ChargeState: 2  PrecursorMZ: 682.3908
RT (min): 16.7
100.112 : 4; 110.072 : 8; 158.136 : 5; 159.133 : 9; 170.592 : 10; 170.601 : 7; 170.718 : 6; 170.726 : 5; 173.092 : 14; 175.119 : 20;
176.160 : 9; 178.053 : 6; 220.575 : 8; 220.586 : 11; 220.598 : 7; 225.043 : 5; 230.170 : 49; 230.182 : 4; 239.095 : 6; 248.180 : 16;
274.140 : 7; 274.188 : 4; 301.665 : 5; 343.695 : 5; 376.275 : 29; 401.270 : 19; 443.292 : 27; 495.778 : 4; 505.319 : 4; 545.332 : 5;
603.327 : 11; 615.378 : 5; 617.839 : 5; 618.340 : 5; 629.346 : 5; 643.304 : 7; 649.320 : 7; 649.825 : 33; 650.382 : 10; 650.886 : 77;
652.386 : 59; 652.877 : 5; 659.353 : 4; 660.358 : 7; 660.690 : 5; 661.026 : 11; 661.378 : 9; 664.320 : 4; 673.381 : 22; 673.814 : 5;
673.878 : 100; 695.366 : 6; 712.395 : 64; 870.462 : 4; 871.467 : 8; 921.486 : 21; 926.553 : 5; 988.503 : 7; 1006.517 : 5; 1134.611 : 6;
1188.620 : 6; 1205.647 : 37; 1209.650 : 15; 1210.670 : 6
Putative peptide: (tmt)-GRPGDFEK(tmt)
Match confidence: 0.85
Formula: C55[13C]8H100N14[15N]2O17 | Precursor error: +0.7 ppm | Matched intensity: 43% | Backbone bonds with an ion: 4 of 7 | Precursor neutral mass: 1362.767 Da | Order not fixed by the main ion series: G1-R2, P3-D5
Assigned peaks:
y1 376.275
y2 505.319
y3 652.386
y6 921.486
b2 443.292
b5 712.395
b7 988.503
b5-17 695.366
parent-18^2 673.381
parent-17^2 673.878
tag ion 230.170

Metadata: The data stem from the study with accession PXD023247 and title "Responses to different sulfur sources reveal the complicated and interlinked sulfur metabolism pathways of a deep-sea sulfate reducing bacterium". The sample originates from Oceanidesulfovibrio marinus. Sample conditions: run type: fraction series; strain: CS1; material: cells. The protease used was trypsin. Measured on Q Exactive Plus (HCD).